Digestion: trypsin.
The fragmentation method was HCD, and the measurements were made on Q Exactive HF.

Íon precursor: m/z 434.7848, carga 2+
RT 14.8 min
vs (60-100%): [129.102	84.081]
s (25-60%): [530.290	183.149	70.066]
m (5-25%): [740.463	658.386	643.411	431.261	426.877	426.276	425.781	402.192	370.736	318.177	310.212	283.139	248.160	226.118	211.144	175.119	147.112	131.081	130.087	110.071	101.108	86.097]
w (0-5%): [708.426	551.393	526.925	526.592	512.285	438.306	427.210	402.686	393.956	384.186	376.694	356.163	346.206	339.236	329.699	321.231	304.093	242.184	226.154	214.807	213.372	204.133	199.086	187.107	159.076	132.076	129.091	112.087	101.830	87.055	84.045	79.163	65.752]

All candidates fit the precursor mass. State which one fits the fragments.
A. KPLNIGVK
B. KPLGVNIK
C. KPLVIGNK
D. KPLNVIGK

(C)
Tally of matched b and y ions: 6 for A, 6 for B, 10 for C and 7 for D.

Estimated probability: 99%
Fragment ions:
129.102  y1-H2O
84.081  immonium K-NH3
70.066  immonium P
211.144  b4-NH3++
147.112  y1
86.097  immonium L/I
130.087  y1-NH3
431.261  y4
740.463  y7
310.212  internal-PLV
370.736  y7++
318.177  y3
643.411  y6
425.781  precursor-H2O++
101.108  a1
438.306  b4
87.055  immonium N
226.154  b2
551.393  b5
321.231  b3-H2O
339.236  b3